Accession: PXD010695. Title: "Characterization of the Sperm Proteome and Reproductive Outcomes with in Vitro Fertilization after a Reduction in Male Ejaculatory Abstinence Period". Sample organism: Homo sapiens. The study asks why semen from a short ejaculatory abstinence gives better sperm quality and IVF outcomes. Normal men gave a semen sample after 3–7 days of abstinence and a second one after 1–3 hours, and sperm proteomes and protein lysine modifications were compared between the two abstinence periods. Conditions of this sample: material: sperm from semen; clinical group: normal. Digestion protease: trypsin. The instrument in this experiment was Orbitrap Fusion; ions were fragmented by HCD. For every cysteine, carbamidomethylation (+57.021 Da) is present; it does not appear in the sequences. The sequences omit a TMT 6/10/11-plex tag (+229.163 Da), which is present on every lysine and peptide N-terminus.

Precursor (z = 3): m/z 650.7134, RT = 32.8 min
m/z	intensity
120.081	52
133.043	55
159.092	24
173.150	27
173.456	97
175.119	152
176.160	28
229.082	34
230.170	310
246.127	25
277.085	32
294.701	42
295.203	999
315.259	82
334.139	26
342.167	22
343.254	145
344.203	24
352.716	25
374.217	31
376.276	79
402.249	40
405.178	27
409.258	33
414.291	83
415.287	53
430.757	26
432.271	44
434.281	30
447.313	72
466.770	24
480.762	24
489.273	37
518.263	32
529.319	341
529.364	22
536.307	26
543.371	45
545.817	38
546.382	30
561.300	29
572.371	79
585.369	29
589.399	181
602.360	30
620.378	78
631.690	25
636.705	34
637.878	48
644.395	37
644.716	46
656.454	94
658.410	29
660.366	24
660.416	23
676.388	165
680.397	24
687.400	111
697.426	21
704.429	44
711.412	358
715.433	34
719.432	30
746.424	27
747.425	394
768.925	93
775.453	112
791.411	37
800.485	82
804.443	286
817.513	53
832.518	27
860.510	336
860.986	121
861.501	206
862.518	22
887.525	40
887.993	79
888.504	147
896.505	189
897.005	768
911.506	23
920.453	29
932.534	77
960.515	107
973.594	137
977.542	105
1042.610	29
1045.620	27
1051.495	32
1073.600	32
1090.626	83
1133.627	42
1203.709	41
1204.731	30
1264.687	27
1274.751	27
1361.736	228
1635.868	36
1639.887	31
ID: LADFALLCLDGKR 99%
PTMs: only the fixed ones; Chemical formula: C82[13C]8H150N20[15N]2O23S; Monoisotopic mass: 1949.1174 Da; Error: +0.5 ppm; Matched intensity: 64%; Bonds covered: 11 of 12; Protein: Lactotransferrin (LTF, P02788); Taxon: Homo sapiens; Observed mass: 1949.118 Da; Stretches of unproven order: G11-K12
Fragment annotation:
* 120.081 = immonium F
* 133.043 = immonium C(cam)
* 175.119 = y1+
* 230.170 = tag ion
* 295.203 = y3++
* 315.259 = a1+
* 334.139 = internal ADF
* 343.254 = b1+
* 344.203 = y4-NH3++
* 352.716 = y4++
* 405.178 = internal ADFA
* 409.258 = y5++
* 414.291 = b2+
* 415.287 = internal GK
* 480.762 = y6-NH3++
* 489.273 = y6++
* 529.319 = b3+
* 545.817 = y7++
* 572.371 = y3-NH3+
* 589.399 = y3+
* 602.360 = y8++
* 637.878 = y9++
* 644.716 = precursor-H2O+++
* 676.388 = b4+
* 687.400 = y4-NH3+
* 704.429 = y4+
* 711.412 = y10++
* 719.432 = a5+
* 747.425 = b5+
* 768.925 = y11++
* 800.485 = y5-NH3+
* 804.443 = y12++
* 817.513 = y5+
* 832.518 = a6+
* 860.510 = b6+
* 888.504 = b12++
* 960.515 = y6-NH3+
* 973.594 = b7+
* 977.542 = y6+
* 1073.600 = y7-NH3+
* 1090.626 = y7+
* 1133.627 = b8+
* 1203.709 = y8+
* 1274.751 = y9+
* 1361.736 = b10+